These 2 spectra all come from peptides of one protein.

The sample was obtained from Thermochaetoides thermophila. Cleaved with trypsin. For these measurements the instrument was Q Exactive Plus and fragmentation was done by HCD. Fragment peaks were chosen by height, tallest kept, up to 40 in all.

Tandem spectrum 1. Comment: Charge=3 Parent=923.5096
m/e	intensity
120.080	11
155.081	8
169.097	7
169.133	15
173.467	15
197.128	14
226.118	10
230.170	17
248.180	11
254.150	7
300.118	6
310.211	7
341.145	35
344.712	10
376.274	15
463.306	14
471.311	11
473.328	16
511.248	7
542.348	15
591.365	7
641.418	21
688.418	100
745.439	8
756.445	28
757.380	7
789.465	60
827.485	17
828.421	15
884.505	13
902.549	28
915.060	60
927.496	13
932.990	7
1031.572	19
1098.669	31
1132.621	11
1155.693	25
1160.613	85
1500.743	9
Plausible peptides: {"[+229.1629]-ALQVN[+0.9840]AGFEPGADLGPVITPQSK[+229.1629]": "99%"}
Labelled peaks: 120.080 is imm. F, 155.081 is PG internal, 169.133 is PV-CO internal, 197.128 is PV internal, 226.118 is PQ internal, 230.170 is cleaved tag, 254.150 is GPV internal, 310.211 is PVI internal, 341.145 is PGAD internal, 344.712 is y4^2+, 376.274 is y1, 463.306 is y2, 511.248 is PGADLG internal, 542.348 is b3, 591.365 is y3, 641.418 is b4, 688.418 is y4, 756.445 is b5, 789.465 is y5, 827.485 is b6, 884.505 is b7, 902.549 is y6, 1031.572 is b8, 1098.669 is y8, 1132.621 is a9, 1155.693 is y9, 1160.613 is b9, 1500.743 is b13

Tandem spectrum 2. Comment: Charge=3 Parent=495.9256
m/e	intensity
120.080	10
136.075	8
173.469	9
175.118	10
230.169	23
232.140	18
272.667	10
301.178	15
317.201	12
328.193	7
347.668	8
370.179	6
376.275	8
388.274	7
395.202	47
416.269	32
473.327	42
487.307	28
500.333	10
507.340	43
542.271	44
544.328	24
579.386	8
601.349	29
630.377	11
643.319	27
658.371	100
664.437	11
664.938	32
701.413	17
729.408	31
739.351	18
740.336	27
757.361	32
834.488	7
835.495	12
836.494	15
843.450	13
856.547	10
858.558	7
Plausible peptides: {"[+229.1629]-SVAGGGANTFYGR": "99%"}
Labelled peaks: 120.080 is imm. F, 136.075 is imm. Y, 175.118 is y1, 230.169 is cleaved tag, 232.140 is y2, 317.201 is b1, 370.179 is y6-H2O^2+, 388.274 is a2, 395.202 is y3, 416.269 is b2, 487.307 is b3, 542.271 is y4, 544.328 is b4, 601.349 is b5, 630.377 is a6, 643.319 is y5, 658.371 is b6, 701.413 is a7, 729.408 is b7, 739.351 is y6-H2O, 740.336 is y6-NH3, 757.361 is y6, 843.450 is b8

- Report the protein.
  methylmalonate-semialdehyde dehydrogenase (CoA acylating) (CTHT_0053600, G0SBH5, Chaetomium thermophilum).

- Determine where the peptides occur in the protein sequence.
  ALQVNAGFEPGADLGPVITPQSK (395-417), SVAGGGANTFYGR (543-555).

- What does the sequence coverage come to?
  Coverage = 36/589 residues = 6%.